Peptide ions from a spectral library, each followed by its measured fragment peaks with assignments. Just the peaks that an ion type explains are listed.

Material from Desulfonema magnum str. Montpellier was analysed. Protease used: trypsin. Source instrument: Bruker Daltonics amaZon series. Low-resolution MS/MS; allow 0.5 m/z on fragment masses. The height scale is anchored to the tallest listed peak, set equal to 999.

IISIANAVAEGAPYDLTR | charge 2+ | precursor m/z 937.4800
<389.3, 18> = y3 | <504.3, 23> = y4 | <764.5, 999> = y6
<782.5, 37> = b8 | <835.5, 218> = y7 | <853.6, 65> = b9
<875.4, 28> = y8-17 | <892.5, 299> = y8 | <964.6, 134> = b10-18
<982.6, 123> = b10 | <1021.6, 343> = y9 | <1092.7, 489> = y10
<1110.7, 390> = b12 | <1191.7, 63> = y11 | <1700.1, 67> = b17
Match probability: 99%

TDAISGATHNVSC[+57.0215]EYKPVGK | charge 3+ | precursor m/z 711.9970
<216.9, 188> = b2 | <288.0, 411> = b3 | <400.3, 225> = y4
<490.6, 96> = y8^2+ | <528.3, 57> = y5 | <549.6, 242> = y15^3+
<616.0, 199> = b7 | <640.2, 460> = y18^3+ | <759.9, 158> = y13^2+
<803.5, 143> = b15^2+ or y7-17 | <824.1, 510> = y15^2+ | <858.5, 61> = y16-18^2+
<867.5, 999> = y16^2+ | <916.6, 73> = b17^2+ | <959.4, 508> = y18^2+
<980.4, 68> = y8 | <1846.7, 250> = y17
Match probability: 99%